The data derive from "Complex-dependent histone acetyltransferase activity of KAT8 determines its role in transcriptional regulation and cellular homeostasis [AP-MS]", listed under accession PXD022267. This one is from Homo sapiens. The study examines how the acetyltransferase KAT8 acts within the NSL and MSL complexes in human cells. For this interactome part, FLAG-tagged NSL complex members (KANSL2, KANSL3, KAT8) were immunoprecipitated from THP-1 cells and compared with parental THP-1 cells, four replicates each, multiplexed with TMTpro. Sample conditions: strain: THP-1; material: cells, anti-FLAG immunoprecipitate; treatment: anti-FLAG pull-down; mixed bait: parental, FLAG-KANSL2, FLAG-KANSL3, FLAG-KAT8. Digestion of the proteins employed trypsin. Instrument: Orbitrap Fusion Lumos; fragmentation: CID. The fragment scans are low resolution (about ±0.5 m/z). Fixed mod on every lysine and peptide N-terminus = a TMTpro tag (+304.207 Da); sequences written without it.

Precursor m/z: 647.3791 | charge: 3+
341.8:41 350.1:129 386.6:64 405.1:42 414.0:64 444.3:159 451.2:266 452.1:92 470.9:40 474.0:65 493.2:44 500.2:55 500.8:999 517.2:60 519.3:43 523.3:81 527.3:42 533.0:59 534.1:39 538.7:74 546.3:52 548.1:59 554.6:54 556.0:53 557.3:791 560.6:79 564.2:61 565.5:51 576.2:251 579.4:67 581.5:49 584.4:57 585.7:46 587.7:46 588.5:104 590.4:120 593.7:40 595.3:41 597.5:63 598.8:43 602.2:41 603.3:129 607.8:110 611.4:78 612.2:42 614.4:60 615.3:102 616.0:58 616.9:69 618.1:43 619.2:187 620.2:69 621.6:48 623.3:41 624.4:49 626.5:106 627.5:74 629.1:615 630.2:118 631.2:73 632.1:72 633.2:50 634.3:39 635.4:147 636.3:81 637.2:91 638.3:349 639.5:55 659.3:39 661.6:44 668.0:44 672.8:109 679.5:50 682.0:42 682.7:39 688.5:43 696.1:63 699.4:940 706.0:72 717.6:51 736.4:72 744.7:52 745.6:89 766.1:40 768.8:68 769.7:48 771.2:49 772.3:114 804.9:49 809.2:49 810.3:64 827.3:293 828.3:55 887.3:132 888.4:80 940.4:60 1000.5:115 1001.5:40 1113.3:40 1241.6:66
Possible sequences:
1) QLLLDILQPQQNGR (prob. 0.99)
PTMs: only the fixed ones | Chemical formula: C79[13C]7H147N23[15N]2O25 | Calculated monoisotopic mass: 1939.1175 Da | Share of listed intensity explained: 39% | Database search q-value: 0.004 | Organism: Homo sapiens | Measured neutral mass: 1939.115 Da | Residues the ladder does not order: Q1-L2, Q11-R14
Matched peaks: 350.1 y6(2+); 444.3 b5(2+); 474.0 y4; 500.8 b6(2+); 546.3 b2; 557.3 b7(2+); 602.2 y5; 659.3 b3; 699.4 y6; 772.3 b4; 827.3 y7; 828.3 y7 M+1; 887.3 b5; 888.4 b5 M+1; 940.4 y8; 1000.5 b6; 1001.5 b6 M+1; 1241.6 b8